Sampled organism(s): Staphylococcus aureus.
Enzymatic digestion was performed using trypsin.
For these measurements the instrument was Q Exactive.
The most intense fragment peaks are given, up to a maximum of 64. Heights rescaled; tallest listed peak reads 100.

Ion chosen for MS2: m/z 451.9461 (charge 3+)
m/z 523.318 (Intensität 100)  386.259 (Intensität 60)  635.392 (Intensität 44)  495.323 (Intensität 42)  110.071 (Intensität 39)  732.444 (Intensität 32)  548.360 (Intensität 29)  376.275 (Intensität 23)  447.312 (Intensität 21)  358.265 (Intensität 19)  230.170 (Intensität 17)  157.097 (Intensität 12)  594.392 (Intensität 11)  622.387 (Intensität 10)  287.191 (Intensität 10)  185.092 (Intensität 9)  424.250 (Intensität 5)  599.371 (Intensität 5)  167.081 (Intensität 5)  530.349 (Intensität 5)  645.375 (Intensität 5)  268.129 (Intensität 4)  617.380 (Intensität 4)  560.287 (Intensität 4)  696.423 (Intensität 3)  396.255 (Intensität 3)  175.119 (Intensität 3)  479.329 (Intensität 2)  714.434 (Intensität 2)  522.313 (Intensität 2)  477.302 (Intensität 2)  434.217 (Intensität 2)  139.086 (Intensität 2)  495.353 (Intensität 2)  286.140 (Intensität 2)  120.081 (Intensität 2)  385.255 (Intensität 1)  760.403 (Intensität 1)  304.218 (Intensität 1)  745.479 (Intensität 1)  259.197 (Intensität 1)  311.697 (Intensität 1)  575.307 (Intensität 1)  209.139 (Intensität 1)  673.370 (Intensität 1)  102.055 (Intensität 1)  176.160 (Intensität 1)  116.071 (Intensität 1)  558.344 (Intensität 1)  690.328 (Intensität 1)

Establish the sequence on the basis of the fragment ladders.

Given a precursor m/z of 451.9461 and a charge of 3+, the neutral mass equals 1352.816 Da.

y series, read from the C-terminus, beginning at water plus a proton (19.018):
y1 376.275: +357.257 = K(+229.16)
y2 447.312: +71.037 = A
y3 548.360: +101.048 = T
y4 635.392: +87.032 = S
y5 732.444: +97.052 = P
The gap from the last y ion to the whole peptide (MH+) is 621.38, which corresponds to an unassigned stretch

b ions in order from the N-terminus, measured from a proton (1.007):
b1 287.191: +286.184 = G with the terminal +229.16
b2 386.259: +99.068 = V
b3 523.318: +137.059 = H
b4 622.387: +99.069 = V

The peptide comes out as [TMT6plex]-GVHVPSTAK[TMT6plex], calculated mass 1352.818 Da.

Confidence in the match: 0.99
Fragment annotation:
- 523.318: b_3
- 386.259: b_2
- 635.392: y_4
- 495.323: a_3
- 110.071: imm. H
- 732.444: y_5
- 548.360: y_3
- 376.275: y_1
- 447.312: y_2
- 358.265: a_2
- 230.170: cleaved tag
- 157.097: int PS-CO
- 594.392: a_4
- 622.387: b_4
- 287.191: b_1
- 185.092: int PS
- 167.081: int PS-H2O
- 530.349: y_3-H2O
- 268.129: int PST-H2O
- 617.380: y_4-H2O
- 714.434: y_5-H2O
- 286.140: int PST
- 259.197: a_1
- 311.697: b_4^2